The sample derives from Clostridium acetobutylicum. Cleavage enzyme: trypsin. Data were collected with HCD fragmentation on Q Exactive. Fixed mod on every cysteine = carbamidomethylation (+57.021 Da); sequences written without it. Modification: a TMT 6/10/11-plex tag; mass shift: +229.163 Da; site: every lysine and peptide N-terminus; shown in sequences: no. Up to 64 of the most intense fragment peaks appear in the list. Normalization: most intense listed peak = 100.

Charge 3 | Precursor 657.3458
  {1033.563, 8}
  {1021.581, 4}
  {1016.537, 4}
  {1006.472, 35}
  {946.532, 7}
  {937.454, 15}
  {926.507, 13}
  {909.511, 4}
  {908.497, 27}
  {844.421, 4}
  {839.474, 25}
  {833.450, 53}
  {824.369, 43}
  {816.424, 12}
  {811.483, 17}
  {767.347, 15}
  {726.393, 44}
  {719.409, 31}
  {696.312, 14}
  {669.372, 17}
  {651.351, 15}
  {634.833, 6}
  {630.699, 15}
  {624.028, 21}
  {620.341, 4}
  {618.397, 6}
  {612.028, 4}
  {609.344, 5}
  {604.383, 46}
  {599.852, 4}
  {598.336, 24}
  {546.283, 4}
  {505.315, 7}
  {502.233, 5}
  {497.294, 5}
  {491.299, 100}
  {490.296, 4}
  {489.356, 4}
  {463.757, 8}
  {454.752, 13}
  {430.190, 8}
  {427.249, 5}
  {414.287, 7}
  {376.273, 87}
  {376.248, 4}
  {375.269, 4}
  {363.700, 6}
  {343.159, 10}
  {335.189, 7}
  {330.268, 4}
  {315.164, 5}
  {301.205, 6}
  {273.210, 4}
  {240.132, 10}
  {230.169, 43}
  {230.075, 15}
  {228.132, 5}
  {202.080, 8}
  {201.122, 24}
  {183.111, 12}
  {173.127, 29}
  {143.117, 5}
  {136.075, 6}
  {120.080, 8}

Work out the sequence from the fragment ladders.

Precursor neutral mass is 1969.016 Da (m/z 657.3458, charge state 3+).

Starting from water plus a proton (19.018), the y series reads from the C-terminus:
y1 376.273: +357.255 = K(+229.16)
y2 491.299: +115.026 = D
y3 604.383: +113.084 = L/I
y4 719.409: +115.026 = D
y5 833.450: +114.041 = N
y6 946.532: +113.082 = L/I
y7 1033.563: +87.031 = S
From the last y ion to the intact peptide (MH+): 936.46 = a gap of unknown composition

The b ladder begins at 1.007 (a proton) and is read from the N-terminus:
b1 301.205: +300.198 = A with the terminal +229.16
b2 414.287: +113.082 = L/I
b ion 696.312: +282.025 = a gap of unknown composition
b ion 767.347: +71.035 = A
b ion 824.369: +57.022 = G
b ion 937.454: +113.085 = L/I

Putting the steps together: AL{282.025}AGLSLNDLDK. This is not a full sequence. Read L as L or I.

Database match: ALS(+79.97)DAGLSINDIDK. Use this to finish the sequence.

The gap of 282.025 is S(+79.97)D, calculated 282.025.
Peptide mass: 1969.017 Da (calculated).

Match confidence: confident
Fragment ions: 173.127 -> LS-28 internal, 183.111 -> LS-18 internal, 201.122 -> LS internal, 202.080 -> ND-28 internal, 228.132 -> IN internal, 230.075 -> ND internal, 230.169 -> cleaved tag, 273.210 -> a1, 301.205 -> b1, 315.164 -> SIN internal, 343.159 -> IND internal, 376.273 -> y1, 414.287 -> b2, 430.190 -> SIND internal, 491.299 -> y2, 598.336 -> b4-98, 604.383 -> y3, 669.372 -> b5-98, 696.312 -> b4, 719.409 -> y4, 726.393 -> b6-98, 767.347 -> b5, 816.424 -> y5-17, 824.369 -> b6, 833.450 -> y5, 839.474 -> b7-98, 926.507 -> b8-98, 937.454 -> b7, 946.532 -> y6, 1006.472 -> b8-18, 1016.537 -> y7-17, 1033.563 -> y7